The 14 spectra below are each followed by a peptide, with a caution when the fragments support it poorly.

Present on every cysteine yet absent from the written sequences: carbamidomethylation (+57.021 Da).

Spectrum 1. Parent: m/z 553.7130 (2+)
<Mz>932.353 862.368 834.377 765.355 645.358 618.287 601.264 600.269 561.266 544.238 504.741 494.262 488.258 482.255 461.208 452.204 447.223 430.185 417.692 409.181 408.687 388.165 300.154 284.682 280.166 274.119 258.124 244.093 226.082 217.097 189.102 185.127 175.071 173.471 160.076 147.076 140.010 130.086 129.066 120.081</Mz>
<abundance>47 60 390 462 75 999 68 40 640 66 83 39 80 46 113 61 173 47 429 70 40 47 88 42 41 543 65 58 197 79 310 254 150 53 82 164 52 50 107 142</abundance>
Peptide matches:
1. SSS[Phospho]FGNFDR[Label:13C(6)15N(4)]	99%
Backbone bonds with an ion: 7 of 8
Protein's organism: Homo sapiens
Interpreted peaks: 185.127 (y1+); 300.154 (y2+); 447.223 (y3+); 561.266 (y4+); 618.287 (y5+); 765.355 (y6+); 932.353 (y7+); 175.071 (b2+); 544.238 (y4-NH3+); 601.264 (y5-NH3+); 834.377 (y7-H3PO4+); 417.692 (y7-H3PO4++); 461.208 (y8-H3PO4++); 244.093 (b3-H3PO4+); 147.076 (a2+); 120.081 (F immonium)

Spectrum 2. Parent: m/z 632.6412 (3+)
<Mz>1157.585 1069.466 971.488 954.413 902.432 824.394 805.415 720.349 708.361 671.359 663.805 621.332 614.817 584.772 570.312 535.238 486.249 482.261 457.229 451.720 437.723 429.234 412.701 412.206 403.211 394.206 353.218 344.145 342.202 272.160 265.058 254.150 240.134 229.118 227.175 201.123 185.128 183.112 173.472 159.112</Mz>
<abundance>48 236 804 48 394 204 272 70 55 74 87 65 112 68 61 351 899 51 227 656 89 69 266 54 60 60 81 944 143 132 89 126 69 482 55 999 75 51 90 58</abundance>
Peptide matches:
1. DLDLLASVPS[Phospho]PSSSGSRK	99%
Backbone bonds with an ion: 9 of 17
Protein's organism: Homo sapiens
Interpreted peaks: 621.332 (y6+); 708.361 (y7+); 805.415 (y8+); 403.211 (y8++); 1069.466 (y10+); 535.238 (y10++); 584.772 (y11++); 663.805 (y13++); 720.349 (y14++); 229.118 (b2+); 344.145 (b3+); 457.229 (b4+); 570.312 (b5+); 394.206 (y8-H2O++); 437.723 (y9-H3PO4++); 971.488 (y10-H3PO4+); 486.249 (y10-H3PO4++); 1157.585 (y12-H3PO4+); 614.817 (y13-H3PO4++); 671.359 (y14-H3PO4++); 201.123 (a2+); 429.234 (a4+); 185.128 (int LA); 227.175 (int LL); 254.150 (int LAS-H2O); 265.058 (int PS[Phospho]); 272.160 (int LAS); 342.202 (int LDL)

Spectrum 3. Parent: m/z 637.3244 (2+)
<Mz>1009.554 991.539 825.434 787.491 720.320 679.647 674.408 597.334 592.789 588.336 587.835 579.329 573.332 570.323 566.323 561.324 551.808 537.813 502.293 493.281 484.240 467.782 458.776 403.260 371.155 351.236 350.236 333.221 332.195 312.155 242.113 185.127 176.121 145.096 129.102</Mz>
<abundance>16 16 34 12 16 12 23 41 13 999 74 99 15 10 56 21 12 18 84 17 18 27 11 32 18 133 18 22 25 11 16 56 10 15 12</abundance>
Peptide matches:
1. TAS[Phospho]ELLLDR[Label:13C(6)15N(4)]R[Label:13C(6)15N(4)]	99%
Backbone bonds with an ion: 4 of 9
Protein's organism: Homo sapiens
Interpreted peaks: 185.127 (y1+); 351.236 (y2+); 403.260 (y6++); 467.782 (y7++); 333.221 (y2-H2O+); 458.776 (y7-H2O++); 502.293 (y8-H3PO4++); 537.813 (y9-H3PO4++); 242.113 (b3-H3PO4+); 371.155 (b4-H3PO4+); 484.240 (b5-H3PO4+); 825.434 (b8-H3PO4+); 991.539 (b9-H3PO4+); 145.096 (a2+); 588.336 (precursor-H3PO4++)

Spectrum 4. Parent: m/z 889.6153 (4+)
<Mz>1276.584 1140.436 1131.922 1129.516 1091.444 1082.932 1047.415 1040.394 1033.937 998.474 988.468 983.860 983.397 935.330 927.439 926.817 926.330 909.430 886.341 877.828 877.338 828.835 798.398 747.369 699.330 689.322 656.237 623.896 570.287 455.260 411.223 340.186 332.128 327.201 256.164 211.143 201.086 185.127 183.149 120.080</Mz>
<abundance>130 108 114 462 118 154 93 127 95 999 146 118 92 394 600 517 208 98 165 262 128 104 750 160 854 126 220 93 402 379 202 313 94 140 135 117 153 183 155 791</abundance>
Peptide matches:
1. QQFHSK[Label:13C(6)15N(2)]PVDS[Phospho]DS[Phospho]DDDPLEAFMAEVEDQAAR[Label:13C(6)15N(4)]	70%
2. QQFHS[Phospho]K[Label:13C(6)15N(2)]PVDS[Phospho]DSDDDPLEAFMAEVEDQAAR[Label:13C(6)15N(4)]	15%
3. QQFHS[Phospho]K[Label:13C(6)15N(2)]PVDSDS[Phospho]DDDPLEAFMAEVEDQAAR[Label:13C(6)15N(4)]	15%
Localization is not certain.
Protein's organism: Homo sapiens
Interpreted peaks (best match): 185.127 (y1+); 256.164 (y2+); 327.201 (y3+); 455.260 (y4+); 570.287 (y5+); 699.330 (y6+); 798.398 (y7+); 927.439 (y8+); 998.474 (y9+); 1129.516 (y10+); 1276.584 (y11+); 935.330 (b15++); 983.860 (b16++); 656.237 (b16+++); 1040.394 (b17++); 1140.436 (b19++); 909.430 (y8-H2O+); 747.369 (b6-NH3+); 886.341 (b15-H3PO4++); 926.330 (b15-H2O++); 926.817 (b15-NH3++); 1091.444 (b19-H3PO4++); 1131.922 (b19-NH3++); 183.149 (int PL-CO); 201.086 (int EA); 211.143 (int PL); 332.128 (int MAE); 340.186 (int PLE); 411.223 (int PLEA); 120.080 (F immonium)

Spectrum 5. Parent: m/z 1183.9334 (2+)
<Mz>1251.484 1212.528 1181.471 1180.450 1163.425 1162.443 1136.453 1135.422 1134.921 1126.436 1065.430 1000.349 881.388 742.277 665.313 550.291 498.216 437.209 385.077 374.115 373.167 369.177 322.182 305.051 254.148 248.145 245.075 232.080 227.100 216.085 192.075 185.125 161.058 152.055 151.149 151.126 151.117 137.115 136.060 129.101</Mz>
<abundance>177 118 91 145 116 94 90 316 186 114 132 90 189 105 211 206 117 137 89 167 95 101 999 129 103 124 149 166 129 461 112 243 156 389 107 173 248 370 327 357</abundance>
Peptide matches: unknown

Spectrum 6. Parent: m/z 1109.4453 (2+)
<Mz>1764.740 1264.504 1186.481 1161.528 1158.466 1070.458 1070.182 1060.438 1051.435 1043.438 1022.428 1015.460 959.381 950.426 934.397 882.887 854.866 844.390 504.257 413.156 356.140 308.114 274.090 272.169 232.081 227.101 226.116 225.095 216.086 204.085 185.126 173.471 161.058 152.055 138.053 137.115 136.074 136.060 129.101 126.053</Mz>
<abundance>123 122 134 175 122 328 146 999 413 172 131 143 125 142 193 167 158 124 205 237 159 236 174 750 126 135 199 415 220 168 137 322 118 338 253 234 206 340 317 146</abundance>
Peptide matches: unassigned

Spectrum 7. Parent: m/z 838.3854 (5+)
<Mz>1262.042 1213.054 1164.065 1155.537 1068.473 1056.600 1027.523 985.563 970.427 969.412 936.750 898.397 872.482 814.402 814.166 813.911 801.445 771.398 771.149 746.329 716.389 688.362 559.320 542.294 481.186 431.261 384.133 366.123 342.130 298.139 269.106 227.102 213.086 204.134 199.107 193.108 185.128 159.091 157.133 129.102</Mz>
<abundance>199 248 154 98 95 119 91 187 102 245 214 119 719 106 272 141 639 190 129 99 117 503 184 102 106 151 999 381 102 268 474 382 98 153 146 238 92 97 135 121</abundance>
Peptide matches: unassigned

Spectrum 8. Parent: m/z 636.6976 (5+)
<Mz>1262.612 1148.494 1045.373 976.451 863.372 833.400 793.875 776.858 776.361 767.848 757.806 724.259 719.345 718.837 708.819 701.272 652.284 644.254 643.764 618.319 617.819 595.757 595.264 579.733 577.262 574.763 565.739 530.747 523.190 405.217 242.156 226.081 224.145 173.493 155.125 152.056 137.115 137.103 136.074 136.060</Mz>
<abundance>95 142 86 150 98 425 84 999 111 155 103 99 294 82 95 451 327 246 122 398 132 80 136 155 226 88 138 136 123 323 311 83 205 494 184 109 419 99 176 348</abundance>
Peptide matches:
1. SK[Label:13C(6)15N(2)]S[Phospho]LCHDEIENLLDSDHR[Label:13C(6)15N(4)]ELIGDYSK[Label:13C(6)15N(2)]	80%
2. S[Phospho]K[Label:13C(6)15N(2)]SLCHDEIENLLDSDHR[Label:13C(6)15N(4)]ELIGDYSK[Label:13C(6)15N(2)]	15%
Localization is not certain.
Protein's organism: Homo sapiens
Interpreted peaks (best match): 155.125 (y1+); 242.156 (y2+); 405.217 (y3+); 577.262 (y5+); 618.319 (y10++); 719.345 (y12++); 776.858 (y13++); 833.400 (y14++); 224.145 (b2+); 1045.373 (b8+); 523.190 (b8++); 579.733 (b9++); 644.254 (b10++); 701.272 (b11++); 757.806 (b12++); 137.115 (y1-H2O+); 767.848 (y13-H2O++); 530.747 (b9-H3PO4++); 595.264 (b10-H3PO4++); 652.284 (b11-H3PO4++); 708.819 (b12-H3PO4++); 136.074 (Y immonium); 595.757 (b10-H3PO4++ 13C)

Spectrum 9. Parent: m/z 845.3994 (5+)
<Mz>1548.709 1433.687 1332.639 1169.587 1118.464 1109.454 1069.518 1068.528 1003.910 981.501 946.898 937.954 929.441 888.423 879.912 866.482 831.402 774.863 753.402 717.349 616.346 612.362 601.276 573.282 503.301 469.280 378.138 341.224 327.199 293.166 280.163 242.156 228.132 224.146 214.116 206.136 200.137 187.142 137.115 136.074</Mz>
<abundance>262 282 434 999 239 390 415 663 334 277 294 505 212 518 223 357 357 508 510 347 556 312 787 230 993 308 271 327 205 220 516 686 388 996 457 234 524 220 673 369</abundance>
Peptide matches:
1. SK[Label:13C(6)15N(2)]S[Phospho]PLPPEEEAK[Label:13C(6)15N(2)]DEEEDQTLVNLDTYTSDLHFQVSK[Label:13C(6)15N(2)]	80%
2. S[Phospho]K[Label:13C(6)15N(2)]SPLPPEEEAK[Label:13C(6)15N(2)]DEEEDQTLVNLDTYTSDLHFQVSK[Label:13C(6)15N(2)]	15%
Localization is not certain.
Protein's organism: Homo sapiens
Interpreted peaks (best match): 242.156 (y2+); 341.224 (y3+); 469.280 (y4+); 616.346 (y5+); 753.402 (y6+); 866.482 (y7+); 981.501 (y8+); 1068.528 (y9+); 1169.587 (y10+); 1332.639 (y11+); 1433.687 (y12+); 717.349 (y12++); 1548.709 (y13+); 774.863 (y13++); 831.402 (y14++); 888.423 (y15++); 937.954 (y16++); 224.146 (b2+); 601.276 (b5+); 1003.910 (b17++); 1118.464 (b19++); 137.115 (y1-H2O+); 879.912 (y15-NH3++); 929.441 (y16-NH3++); 206.136 (b2-H2O+); 293.166 (b3-H3PO4+); 503.301 (b5-H3PO4+); 1109.454 (b19-H2O++); 573.282 (a5+); 200.137 (int NL-CO); 214.116 (int VN); 228.132 (int NL); 327.199 (int LVN); 378.138 (int S[Phospho]PL); 136.074 (Y immonium); 1069.518 (y9+ 13C)

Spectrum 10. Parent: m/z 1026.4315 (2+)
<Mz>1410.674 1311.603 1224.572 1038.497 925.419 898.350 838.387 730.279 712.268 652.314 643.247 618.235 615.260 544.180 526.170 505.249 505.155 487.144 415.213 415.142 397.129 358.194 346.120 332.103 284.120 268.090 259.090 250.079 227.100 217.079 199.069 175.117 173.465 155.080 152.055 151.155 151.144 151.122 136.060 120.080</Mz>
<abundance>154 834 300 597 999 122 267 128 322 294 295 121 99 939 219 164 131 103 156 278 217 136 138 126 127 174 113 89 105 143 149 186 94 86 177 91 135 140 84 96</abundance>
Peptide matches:
1. [Acetyl]-SSS[Phospho]EEVSWISWFCGLR	40%
2. [Acetyl]-S[Phospho]SSEEVSWISWFCGLR	35%
3. [Acetyl]-SS[Phospho]SEEVSWISWFCGLR	20%
Localization is not certain.
Protein's organism: Homo sapiens
Interpreted peaks (best match): 175.117 (y1+); 505.249 (y4+); 652.314 (y5+); 838.387 (y6+); 925.419 (y7+); 1038.497 (y8+); 1224.572 (y9+); 1311.603 (y10+); 1410.674 (y11+); 217.079 (b2+); 199.069 (b2-H2O+); 415.142 (b4-H3PO4+); 544.180 (b5-H3PO4+); 643.247 (b6-H3PO4+); 730.279 (b7-H3PO4+); 259.090 (int EE); 120.080 (F immonium)

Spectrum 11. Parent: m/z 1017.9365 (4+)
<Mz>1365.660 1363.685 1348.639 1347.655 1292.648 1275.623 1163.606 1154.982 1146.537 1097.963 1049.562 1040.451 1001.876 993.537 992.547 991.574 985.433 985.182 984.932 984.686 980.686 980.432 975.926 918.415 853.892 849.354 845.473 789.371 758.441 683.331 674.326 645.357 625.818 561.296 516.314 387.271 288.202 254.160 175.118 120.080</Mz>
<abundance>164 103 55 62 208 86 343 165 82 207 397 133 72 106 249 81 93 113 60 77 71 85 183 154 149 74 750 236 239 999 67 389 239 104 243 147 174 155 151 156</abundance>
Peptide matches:
1. RPWRPEEAVEDPDEEDEDNTS[Phospho]EAENGFSLEEVLR	75%
2. RPWRPEEAVEDPDEEDEDNT[Phospho]SEAENGFSLEEVLR	25%
Localization is not certain.
Protein's organism: Homo sapiens
Interpreted peaks (best match): 175.118 (y1+); 288.202 (y2+); 387.271 (y3+); 516.314 (y4+); 645.357 (y5+); 758.441 (y6+); 845.473 (y7+); 992.547 (y8+); 1049.562 (y9+); 1163.606 (y10+); 1292.648 (y11+); 1363.685 (y12+); 254.160 (b2+); 561.296 (b9++); 625.818 (b10++); 1365.660 (b11+); 683.331 (b11++); 789.371 (b13++); 853.892 (b14++); 918.415 (b15++); 975.926 (b16++); 1040.451 (b17++); 1097.963 (b18++); 1154.982 (b19++); 1275.623 (y11-NH3+); 1347.655 (b11-H2O+); 1348.639 (b11-NH3+); 674.326 (b11-H2O++); 120.080 (F immonium); 993.537 (y8+ 13C)

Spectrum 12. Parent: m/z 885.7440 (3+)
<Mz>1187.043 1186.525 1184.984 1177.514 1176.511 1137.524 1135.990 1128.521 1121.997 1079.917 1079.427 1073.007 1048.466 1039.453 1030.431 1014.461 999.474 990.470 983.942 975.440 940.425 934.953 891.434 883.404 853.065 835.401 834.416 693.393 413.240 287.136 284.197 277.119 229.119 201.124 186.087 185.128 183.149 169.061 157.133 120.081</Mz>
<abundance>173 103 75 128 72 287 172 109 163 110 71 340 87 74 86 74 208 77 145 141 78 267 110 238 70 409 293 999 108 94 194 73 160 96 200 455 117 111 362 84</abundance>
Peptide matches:
1. ALVEFESNPEETR[Label:13C(6)15N(4)]EPGS[Phospho]PPSVQR[Label:13C(6)15N(4)]	98%
Backbone bonds with an ion: 9 of 22
Protein's organism: Homo sapiens
Interpreted peaks: 693.393 (y6+); 1014.461 (y9+); 883.404 (y15++); 940.425 (y16++); 983.942 (y17++); 1048.466 (y18++); 1121.997 (y19++); 1186.525 (y20++); 185.128 (b2+); 284.197 (b3+); 413.240 (b4+); 834.416 (y15-H3PO4++); 891.434 (y16-H3PO4++); 934.953 (y17-H3PO4++); 999.474 (y18-H3PO4++); 1039.453 (y18-H2O++); 1073.007 (y19-H3PO4++); 1137.524 (y20-H3PO4++); 1177.514 (y20-H2O++); 157.133 (a2+); 201.124 (int VE-CO); 229.119 (int VE); 277.119 (int EF); 120.081 (F immonium); 1187.043 (y20++ 13C)

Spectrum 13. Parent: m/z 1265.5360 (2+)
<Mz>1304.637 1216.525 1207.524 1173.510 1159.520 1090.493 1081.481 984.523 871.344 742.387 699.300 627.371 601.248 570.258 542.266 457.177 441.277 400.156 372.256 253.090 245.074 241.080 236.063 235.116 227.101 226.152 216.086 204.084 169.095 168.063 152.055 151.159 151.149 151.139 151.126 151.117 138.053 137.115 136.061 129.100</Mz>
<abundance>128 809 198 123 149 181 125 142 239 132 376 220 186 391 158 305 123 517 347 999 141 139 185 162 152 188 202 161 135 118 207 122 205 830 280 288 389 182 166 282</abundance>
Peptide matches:
1. DHFGLEGDEESTMLEDSVS[Phospho]PKK	95%
2. DHFGLEGDEESTMLEDS[Phospho]VSPKK	5%
Localization is not certain.
Backbone bonds with an ion: 7 of 21
Protein's organism: Homo sapiens
Interpreted peaks (best match): 372.256 (y3+); 253.090 (b2+); 400.156 (b3+); 457.177 (b4+); 570.258 (b5+); 699.300 (b6+); 871.344 (b8+); 129.100 (y1-H2O+); 441.277 (y4-H3PO4+); 627.371 (y6-H3PO4+); 984.523 (y9-H3PO4+); 1090.493 (y20-H3PO4++); 542.266 (a5+); 1216.525 (precursor-H3PO4++); 226.152 (int PK); 245.074 (int DE)

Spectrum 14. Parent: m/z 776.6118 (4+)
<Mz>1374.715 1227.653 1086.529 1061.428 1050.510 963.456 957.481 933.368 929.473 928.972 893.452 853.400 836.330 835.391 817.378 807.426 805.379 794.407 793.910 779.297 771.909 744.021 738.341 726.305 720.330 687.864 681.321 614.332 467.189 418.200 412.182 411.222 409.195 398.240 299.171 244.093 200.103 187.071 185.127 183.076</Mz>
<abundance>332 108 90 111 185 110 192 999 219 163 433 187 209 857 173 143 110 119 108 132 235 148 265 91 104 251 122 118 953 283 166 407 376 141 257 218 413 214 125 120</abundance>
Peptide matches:
1. AQVLATIHGHAGAFPAAGDAGEGAPGGGSS[Phospho]PER[Label:13C(6)15N(4)]	80%
2. AQVLATIHGHAGAFPAAGDAGEGAPGGGS[Phospho]SPER[Label:13C(6)15N(4)]	20%
Localization is not certain.
Protein's organism: Homo sapiens
Interpreted peaks (best match): 185.127 (y1+); 411.222 (y3+); 779.297 (y7+); 933.368 (y9+); 467.189 (y9++); 1061.428 (y11+); 200.103 (b2+); 299.171 (b3+); 1227.653 (b13+); 614.332 (b13++); 1374.715 (b14+); 687.864 (b14++); 771.909 (b16++); 807.426 (b17++); 893.452 (b19++); 928.972 (b20++); 957.481 (b21++); 1050.510 (b23++); 681.321 (y7-H3PO4+); 835.391 (y9-H3PO4+); 418.200 (y9-H3PO4++); 963.456 (y11-H3PO4+); 183.076 (b2-NH3+); 187.071 (int DA); 244.093 (int AGD); 412.182 (int PAAGD); 929.473 (b20++ 13C)

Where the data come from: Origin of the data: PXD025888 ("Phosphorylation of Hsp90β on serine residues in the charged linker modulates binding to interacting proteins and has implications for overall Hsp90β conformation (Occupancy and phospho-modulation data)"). The sample is from Homo sapiens. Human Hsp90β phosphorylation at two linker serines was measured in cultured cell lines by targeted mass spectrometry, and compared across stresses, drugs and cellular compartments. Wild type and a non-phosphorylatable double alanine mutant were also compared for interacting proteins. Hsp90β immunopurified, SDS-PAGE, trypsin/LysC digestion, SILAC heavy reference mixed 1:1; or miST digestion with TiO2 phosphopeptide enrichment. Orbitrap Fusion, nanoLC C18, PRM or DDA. Note that the instrument was Orbitrap Fusion.